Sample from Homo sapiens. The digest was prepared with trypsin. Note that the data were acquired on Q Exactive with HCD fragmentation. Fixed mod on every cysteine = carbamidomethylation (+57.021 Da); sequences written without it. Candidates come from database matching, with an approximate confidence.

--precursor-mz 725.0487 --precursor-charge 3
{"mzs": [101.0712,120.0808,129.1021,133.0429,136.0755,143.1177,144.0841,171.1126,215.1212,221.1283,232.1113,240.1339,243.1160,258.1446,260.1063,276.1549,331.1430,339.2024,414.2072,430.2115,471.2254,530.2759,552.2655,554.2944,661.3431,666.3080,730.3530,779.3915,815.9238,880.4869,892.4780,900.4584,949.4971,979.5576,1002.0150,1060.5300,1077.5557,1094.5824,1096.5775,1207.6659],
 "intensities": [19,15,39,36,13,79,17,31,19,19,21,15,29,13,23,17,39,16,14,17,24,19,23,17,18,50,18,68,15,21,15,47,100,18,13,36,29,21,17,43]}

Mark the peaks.
  276.1549 y2
  552.2655 y4
  666.3080 y5
  779.3915 y6
  892.4780 y7
  949.4971 y8
  1077.5557 y9
  815.9238 y15^2
  1002.0150 y18^2
  171.1126 b2
  331.1430 b3
  430.2115 b4
  900.4584 b9
  1096.5775 b11
  129.1021 y1-H2O
  258.1446 y2-H2O
  1060.5300 y9-NH3
  530.2759 y9-H2O^2
  143.1177 a2
  232.1113 int VC-CO
  260.1063 int VC
  101.0712 Q immonium
  120.0808 F immonium
  133.0429 C(cam) immonium

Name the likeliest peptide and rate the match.
AVCVLKGDGPVQGIINFEQ(deam)K, very strong